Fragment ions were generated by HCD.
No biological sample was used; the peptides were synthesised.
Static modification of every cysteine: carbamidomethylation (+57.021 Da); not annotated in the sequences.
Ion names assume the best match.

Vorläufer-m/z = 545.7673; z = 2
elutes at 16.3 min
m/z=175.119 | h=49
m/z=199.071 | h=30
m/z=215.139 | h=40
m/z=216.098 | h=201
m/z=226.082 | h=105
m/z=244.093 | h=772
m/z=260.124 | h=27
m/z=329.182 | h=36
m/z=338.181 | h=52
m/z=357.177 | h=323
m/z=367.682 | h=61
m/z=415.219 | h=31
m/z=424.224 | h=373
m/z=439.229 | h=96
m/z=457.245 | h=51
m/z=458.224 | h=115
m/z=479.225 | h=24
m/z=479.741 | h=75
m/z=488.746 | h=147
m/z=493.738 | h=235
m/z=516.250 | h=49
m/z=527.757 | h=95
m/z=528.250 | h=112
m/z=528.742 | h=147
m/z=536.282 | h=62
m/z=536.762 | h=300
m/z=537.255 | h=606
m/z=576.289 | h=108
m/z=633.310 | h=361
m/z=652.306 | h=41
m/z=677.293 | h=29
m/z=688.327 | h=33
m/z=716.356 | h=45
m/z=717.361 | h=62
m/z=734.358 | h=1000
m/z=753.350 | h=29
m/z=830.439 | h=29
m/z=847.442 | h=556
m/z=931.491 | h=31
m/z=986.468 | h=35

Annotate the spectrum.
175.119 (y1 +R), 338.181 (y2 +Y), 439.229 (y3 +T), 576.289 (y4 +H), 633.310 (y5 +G), 734.358 (y6 +T), 367.682 (y6++), 847.442 (y7 +I), 424.224 (y7++), 488.746 (y8++ +E), 244.093 (b2 +NE), 357.177 (b3 +I), 458.224 (b4 +T), 652.306 (b6 +GH), 753.350 (b7 +T), 415.219 (y7-H2O++), 479.741 (y8-H2O++), 226.082 (b2-H2O), 216.098 (a2), 329.182 (a3), 536.762 (p-H2O++), 537.255 (p-NH3++), 215.139 (internal-IT)

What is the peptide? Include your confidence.
NEITGHTYR
Match probability: 99%

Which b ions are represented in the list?
b2, b3, b4, b6 and b7.

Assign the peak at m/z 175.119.
m/z 175.119 is y1: the last residue (R), charge 1+.